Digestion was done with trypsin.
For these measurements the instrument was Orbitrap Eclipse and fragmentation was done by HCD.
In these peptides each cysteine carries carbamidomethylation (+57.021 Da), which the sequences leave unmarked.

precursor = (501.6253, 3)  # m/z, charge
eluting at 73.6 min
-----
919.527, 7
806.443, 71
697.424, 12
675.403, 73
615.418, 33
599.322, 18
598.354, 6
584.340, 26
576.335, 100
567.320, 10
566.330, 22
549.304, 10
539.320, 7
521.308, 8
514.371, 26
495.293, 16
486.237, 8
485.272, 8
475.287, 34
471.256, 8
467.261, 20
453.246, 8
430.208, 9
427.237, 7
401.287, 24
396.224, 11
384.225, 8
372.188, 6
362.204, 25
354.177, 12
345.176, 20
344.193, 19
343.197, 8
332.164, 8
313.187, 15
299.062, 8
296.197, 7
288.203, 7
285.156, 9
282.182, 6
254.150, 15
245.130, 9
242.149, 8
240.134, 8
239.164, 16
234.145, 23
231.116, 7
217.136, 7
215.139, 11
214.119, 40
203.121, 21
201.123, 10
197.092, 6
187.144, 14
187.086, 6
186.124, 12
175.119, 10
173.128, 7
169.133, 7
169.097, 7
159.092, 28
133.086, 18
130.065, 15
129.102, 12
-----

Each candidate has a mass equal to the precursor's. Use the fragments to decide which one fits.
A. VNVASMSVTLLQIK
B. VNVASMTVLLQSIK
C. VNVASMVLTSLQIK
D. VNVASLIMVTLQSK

D, that is, VNVASLIMVTLQSK. How many b and y ions does each candidate match? 4 for A, 5 for B, 4 for C and 13 for D.

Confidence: firm
Ions assigned: 234.145 y2 | 362.204 y3 | 475.287 y4 | 576.335 y5 | 675.403 y6 | 806.443 y7 | 919.527 y8 | 214.119 b2 | 313.187 b3 | 384.225 b4 | 471.256 b5 | 584.340 b6 | 697.424 b7 | 129.102 y1-H2O | 344.193 y3-H2O | 345.176 y3-NH3 | 197.092 b2-NH3 | 453.246 b5-H2O | 566.330 b6-H2O | 186.124 a2 | 173.128 internal SL-CO | 187.144 internal TL-CO | 201.123 internal SL | 203.121 internal MV-CO | 215.139 internal TL | 217.136 internal IM-CO | 231.116 internal MV | 242.149 internal LQ | 245.130 internal IM | 285.156 internal NVA | 332.164 internal MVT | 343.197 internal TLQ | 372.188 internal NVAS